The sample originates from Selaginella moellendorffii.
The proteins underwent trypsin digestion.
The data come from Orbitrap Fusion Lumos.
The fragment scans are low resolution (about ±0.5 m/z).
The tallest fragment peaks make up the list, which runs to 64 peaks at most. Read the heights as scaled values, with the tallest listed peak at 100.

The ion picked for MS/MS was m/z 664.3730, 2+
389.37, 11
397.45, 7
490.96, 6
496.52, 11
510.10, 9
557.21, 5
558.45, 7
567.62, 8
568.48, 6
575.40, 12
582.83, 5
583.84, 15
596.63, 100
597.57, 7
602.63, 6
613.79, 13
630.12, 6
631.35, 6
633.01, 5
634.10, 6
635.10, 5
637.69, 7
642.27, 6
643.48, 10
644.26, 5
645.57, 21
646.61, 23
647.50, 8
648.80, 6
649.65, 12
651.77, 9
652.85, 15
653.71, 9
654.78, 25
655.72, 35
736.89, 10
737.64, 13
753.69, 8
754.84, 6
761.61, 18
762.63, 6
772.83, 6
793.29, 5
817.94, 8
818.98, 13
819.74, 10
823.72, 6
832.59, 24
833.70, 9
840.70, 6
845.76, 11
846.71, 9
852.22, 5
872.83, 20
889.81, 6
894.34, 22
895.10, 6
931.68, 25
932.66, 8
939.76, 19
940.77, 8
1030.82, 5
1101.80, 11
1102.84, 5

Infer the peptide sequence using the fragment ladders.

Precursor m/z = 664.3730, charge = 2+, neutral mass = 1326.731 Da.

The y ladder begins at 19.018 (water plus a proton) and is read from the C-terminus:
y? 389.37: +370.35 = an unassigned stretch
y? 575.40: +186.03 = W
y? 646.61: +71.21 = A
y? 761.61: +115.00 = D
y? 832.59: +70.98 = A
y? 931.68: +99.09 = V
y? 1030.82: +99.14 = V
y? 1101.80: +70.98 = A
Whole peptide (MH+) minus the last y ion: 225.94 = a mass that would fit E + P, or L/I + L/I

The b series is read from the N-terminus and starts from a proton (1.007):
b? 397.45: +396.44 = an unassigned stretch
b? 496.52: +99.07 = V
b? 567.62: +71.10 = A
b? 753.69: +186.07 = a mass that would fit W, or A + D, or E + G, or S + V
b? 939.76: +186.07 = W
MH+ less water exceeds the last b ion by 369.97, corresponding to an unassigned stretch

Together the steps give {225.94}AVVADAW{370.35}, with each open stretch written as its mass.

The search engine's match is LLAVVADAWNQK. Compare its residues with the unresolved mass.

LL accounts for the 225.94 gap (calc. 226.168).
NQK accounts for the 370.35 gap (calc. 370.196).
Peptide mass: 1326.730 Da (calculated).

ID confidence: 0.99
Peak identities: 389.37 = y3; 575.40 = y4; 646.61 = y5; 761.61 = y6; 832.59 = y7; 931.68 = y8; 1030.82 = y9; 1101.80 = y10; 397.45 = b4; 496.52 = b5; 567.62 = b6; 753.69 = b8; 939.76 = b9; 558.45 = y4-NH3; 655.72 = parent-H2O 2+; 647.50 = y5 isotope; 762.63 = y6 isotope; 833.70 = y7 isotope; 932.66 = y8 isotope; 940.77 = b9 isotope; 1102.84 = y10 isotope